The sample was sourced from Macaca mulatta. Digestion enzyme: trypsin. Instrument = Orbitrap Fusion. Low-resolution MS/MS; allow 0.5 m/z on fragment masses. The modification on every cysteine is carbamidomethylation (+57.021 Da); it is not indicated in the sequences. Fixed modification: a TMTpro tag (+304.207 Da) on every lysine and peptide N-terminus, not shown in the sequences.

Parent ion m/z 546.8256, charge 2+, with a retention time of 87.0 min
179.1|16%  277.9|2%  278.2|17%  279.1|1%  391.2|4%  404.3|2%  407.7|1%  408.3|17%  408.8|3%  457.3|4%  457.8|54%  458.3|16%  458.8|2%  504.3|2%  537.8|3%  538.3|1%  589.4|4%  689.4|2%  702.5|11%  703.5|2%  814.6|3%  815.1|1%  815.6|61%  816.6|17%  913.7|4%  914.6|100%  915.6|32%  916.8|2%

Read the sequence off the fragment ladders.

From precursor m/z 546.8256 and charge 2+, the neutral mass comes to 1091.637 Da.

From a start of water plus a proton (19.018), the y ions read from the C-terminal end:
y1 179.1: +160.1 = C(+57.02)
y2 278.2: +99.1 = V
y3 391.2: +113.0 = L/I
y4 504.3: +113.1 = L/I
y6 689.4: +185.1 = maybe A + N, or G + Q; order not shown
What remains between the final y ion and the whole peptide (MH+)? 403.2 = V with the terminal +304.21

b ions in order from the N-terminus, measured from a proton (1.007):
b1 404.3: +403.3 = V with the terminal +304.21
b3 589.4: +185.1 = maybe A + N, or G + Q; order not shown
b4 702.5: +113.1 = L/I
b5 815.6: +113.1 = L/I
b6 914.6: +99.0 = V
Mass difference, last b ion to MH+ minus H2O: 160.0 = C(+57.02)

The steps fix V(185.1 Da)LLVC, where a mass stands for residues that they leave open. Read L as L or I.

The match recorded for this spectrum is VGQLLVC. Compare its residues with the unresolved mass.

Gap 185.1 -> GQ (185.080)
Calculated mass 1091.633 Da; observed 1091.637 Da.

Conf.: high, 99%
Fragment annotation: y1 179.1, y2 278.2, y3 391.2, y4 504.3, y6 689.4, b1 404.3, b3 589.4, b4 702.5, b5 815.6, b6 914.6, prec-H2O²⁺ 537.8, b4+i 703.5, b5+i 816.6, b6+i 915.6